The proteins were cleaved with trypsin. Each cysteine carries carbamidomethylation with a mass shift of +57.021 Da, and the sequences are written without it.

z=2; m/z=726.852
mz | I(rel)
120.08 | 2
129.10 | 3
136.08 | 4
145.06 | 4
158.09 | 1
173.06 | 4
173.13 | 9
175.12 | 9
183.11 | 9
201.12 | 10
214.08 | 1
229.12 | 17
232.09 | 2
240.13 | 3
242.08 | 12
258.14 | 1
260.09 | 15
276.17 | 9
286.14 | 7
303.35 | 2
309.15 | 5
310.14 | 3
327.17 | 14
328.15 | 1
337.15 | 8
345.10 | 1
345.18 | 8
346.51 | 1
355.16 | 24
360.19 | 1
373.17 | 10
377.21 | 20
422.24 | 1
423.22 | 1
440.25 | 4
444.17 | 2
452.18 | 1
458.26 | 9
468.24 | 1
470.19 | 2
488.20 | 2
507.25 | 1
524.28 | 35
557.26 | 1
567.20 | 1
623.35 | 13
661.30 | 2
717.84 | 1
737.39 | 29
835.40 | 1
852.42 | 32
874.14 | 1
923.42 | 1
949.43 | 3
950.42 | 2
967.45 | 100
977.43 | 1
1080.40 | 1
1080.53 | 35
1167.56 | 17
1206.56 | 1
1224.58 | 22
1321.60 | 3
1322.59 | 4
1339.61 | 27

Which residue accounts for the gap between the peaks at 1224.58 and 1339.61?
Subtraction gives 115.03, which matches the residue mass of asparagine (N) with deamidation (115.03).

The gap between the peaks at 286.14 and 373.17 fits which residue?
The peaks are 87.03 apart, matching serine (S) with residue mass 87.03.

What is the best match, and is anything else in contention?
LN[Deamidated]GSIDDNVFTTR [confident, 99%]

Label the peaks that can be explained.
mz,ion
120.08,imm. F
145.06,internal-GS
158.09,y1-NH3
173.06,internal-N[Deamidated]G
175.12,y1
201.12,a2
229.12,b2
242.08,internal-N[Deamidated]GS-H2O
258.14,a3
260.09,internal-N[Deamidated]GS
276.17,y2
286.14,b3
345.10,internal-DDN
345.18,a4
355.16,b4-H2O
360.19,y3-NH3
373.17,b4
377.21,y3
444.17,internal-DDNV
468.24,b5-H2O
507.25,y4-NH3
524.28,y4
623.35,y5
661.30,y12-H2O++
717.84,parent-H2O++
737.39,y6
835.40,y7-NH3
852.42,y7
949.43,y8-H2O
950.42,y8-NH3
967.45,y8
1080.53,y9
1167.56,y10
1206.56,y11-H2O
1224.58,y11
1321.60,y12-H2O
1322.59,y12-NH3
1339.61,y12

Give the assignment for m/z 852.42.
The annotation at m/z 852.42 is y7, which stands for the last 7 residues (DNVFTTR), charge 1+.

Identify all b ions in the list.
b2, b3 and b4.

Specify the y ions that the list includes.
y1, y2, y3, y4, y5, y6, y7, y8, y9, y10, y11 and y12.

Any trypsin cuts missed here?
None were missed.